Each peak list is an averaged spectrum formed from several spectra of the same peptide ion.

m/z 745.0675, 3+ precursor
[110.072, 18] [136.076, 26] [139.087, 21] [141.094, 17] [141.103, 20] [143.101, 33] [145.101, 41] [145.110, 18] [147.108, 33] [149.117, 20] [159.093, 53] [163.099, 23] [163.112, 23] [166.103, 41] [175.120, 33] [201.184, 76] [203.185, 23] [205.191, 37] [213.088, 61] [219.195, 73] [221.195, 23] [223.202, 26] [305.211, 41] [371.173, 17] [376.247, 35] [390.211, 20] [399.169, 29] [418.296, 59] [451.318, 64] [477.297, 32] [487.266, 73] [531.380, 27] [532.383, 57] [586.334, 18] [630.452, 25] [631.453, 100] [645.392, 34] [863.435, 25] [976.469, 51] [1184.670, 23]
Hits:
  (+304.21)-ATPAVINNDGLNYVPTNR 90%
Mods: an iTRAQ 8-plex tag on the N-terminus; Formula: C90[13C]7H157N28[15N]O31; Intensity explained: 23%; Organism: Escherichia coli
Peak labels: y1 (175.120) | y3 (390.211) | y4 (487.266) | y5 (586.334) | y7 (863.435) | b1 (376.247) | b2 (477.297) | b4 (645.392) | immonium Y (136.076) | whole tag (305.211)

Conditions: The sample under study is from Escherichia coli. The fragments were produced by HCD.